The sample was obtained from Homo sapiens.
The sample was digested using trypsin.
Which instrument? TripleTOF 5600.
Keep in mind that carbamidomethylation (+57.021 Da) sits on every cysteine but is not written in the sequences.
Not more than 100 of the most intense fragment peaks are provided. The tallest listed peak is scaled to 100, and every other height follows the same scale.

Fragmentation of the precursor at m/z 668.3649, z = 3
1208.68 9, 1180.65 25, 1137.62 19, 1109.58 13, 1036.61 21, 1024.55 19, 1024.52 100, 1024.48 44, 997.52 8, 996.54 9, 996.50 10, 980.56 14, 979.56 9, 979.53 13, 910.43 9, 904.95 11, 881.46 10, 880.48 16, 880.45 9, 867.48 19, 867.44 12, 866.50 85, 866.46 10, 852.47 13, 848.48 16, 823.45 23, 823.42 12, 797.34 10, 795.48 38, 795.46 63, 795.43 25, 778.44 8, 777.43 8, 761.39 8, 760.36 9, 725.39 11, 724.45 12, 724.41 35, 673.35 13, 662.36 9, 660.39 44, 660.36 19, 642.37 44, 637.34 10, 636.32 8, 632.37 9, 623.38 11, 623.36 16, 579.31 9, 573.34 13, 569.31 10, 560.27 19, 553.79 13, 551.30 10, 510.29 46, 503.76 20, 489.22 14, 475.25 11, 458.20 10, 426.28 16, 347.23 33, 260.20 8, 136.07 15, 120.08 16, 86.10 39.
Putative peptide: RIGVFSYGSGLAATLYSLK (prob. 99%)
Modifications: none
Molecular formula: C93H147N23O26
Error: -7.9 ppm
Explained intensity: 60%
Cleavages seen: 15 of 18
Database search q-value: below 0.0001
Neutral mass: 2002.073 Da
Residues whose order the peaks leave open: R1-I2, G3-V4, L18-K19
Annotation:
y2: 260.20
y3: 347.23
y4: 510.29
y5: 623.38
y6: 724.41
y7: 795.46
y8: 866.50
y9: 979.56
y10: 1036.61
y12: 1180.65
y17²⁺: 867.44
b4: 426.28
b5: 573.34
b6: 660.39
b7: 823.45
b8: 880.48
b10: 1024.52
b11: 1137.62
b11²⁺: 569.31
y7-NH3: 778.44
y8-H2O: 848.48
b6-H2O: 642.37
b9-H2O²⁺: 475.25
b10-H2O²⁺: 503.76
a8: 852.47
precursor-H2O³⁺: 662.36
immonium L/I: 86.10
immonium F: 120.08